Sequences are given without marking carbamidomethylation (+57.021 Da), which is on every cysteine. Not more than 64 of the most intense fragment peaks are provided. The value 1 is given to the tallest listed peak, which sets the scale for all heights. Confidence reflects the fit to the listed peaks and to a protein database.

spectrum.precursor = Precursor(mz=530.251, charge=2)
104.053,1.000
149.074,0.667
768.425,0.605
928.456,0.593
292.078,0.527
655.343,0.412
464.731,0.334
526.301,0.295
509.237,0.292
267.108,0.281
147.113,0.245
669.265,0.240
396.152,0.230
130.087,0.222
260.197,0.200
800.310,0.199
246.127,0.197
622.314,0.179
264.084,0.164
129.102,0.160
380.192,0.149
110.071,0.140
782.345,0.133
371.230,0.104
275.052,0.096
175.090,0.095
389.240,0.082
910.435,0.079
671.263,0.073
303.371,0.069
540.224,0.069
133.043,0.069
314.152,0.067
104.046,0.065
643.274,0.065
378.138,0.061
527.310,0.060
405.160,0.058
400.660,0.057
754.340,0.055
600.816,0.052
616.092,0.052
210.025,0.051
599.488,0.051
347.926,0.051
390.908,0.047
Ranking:
#1 MCEIEHLK (confidence 0.60)
#2 MCEIHELK (confidence 0.30)
#3 MCIEEHLK (confidence 0.05)
The peaks leave doubt about the order of one residue pair.
Identified fragments under the best match: 104.053 imm M, 768.425 y6, 928.456 y7, 292.078 b2, 464.731 y7^2, 526.301 y4, 509.237 internal-EIEH, 267.108 internal-EH, 147.113 y1, 130.087 y1-NH3, 260.197 y2, 800.310 b6, 264.084 a2, 129.102 y1-H2O, 380.192 internal-IEH, 110.071 imm H, 910.435 y7-H2O, 133.043 imm C(cam), 400.660 b6^2

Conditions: The peptides result from digestion with trypsin. Acquisition: HCD on Q Exactive.